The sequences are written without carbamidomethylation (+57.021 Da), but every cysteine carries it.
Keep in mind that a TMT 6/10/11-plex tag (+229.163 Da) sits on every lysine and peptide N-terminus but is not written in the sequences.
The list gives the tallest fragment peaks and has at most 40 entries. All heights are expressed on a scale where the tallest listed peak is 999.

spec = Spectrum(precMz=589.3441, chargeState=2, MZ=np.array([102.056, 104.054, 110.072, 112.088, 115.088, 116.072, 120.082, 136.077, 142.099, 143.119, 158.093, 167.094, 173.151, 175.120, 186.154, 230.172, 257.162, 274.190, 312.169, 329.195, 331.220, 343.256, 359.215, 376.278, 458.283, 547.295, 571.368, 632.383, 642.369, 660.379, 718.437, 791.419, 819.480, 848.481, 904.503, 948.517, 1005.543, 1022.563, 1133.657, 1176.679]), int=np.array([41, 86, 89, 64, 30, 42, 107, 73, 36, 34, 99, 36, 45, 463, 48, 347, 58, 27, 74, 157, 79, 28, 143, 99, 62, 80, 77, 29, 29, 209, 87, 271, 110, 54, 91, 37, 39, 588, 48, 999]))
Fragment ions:
y1 +R 175.120
y2 +V 274.190
y6 718.437
y7 +T 819.480
b1 +E 359.215
b3 +TS 547.295
b4 +L 660.379
b5 +M 791.419
b6 +I 904.503
y1-NH3 158.093
y2-NH3 257.162
b4-H2O 642.369
a1 331.220
a4 632.383
imm E 102.056
imm M 104.054
imm R-NH3 112.088
cleaved tag 230.172
Assignment: ETSLMIVR
Estimated probability: 0.99
Modified residues: only the fixed ones
Formula: C48[13C]4H93N12[15N]O15S
Intensity explained: 45%
Protein match: Small ribosomal subunit protein uS9 (rpsI, Q0KED8)
Order taken from the database: none

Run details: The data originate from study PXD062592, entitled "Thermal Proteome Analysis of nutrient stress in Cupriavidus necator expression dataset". The sample was sourced from Cupriavidus necator H16. Sample conditions: strain: H16; material: cells. Digestion was done with trypsin. The mass spectrometer was Q Exactive. Where isotope peaks gave a fragment's charge, it was converted to its singly charged m/z.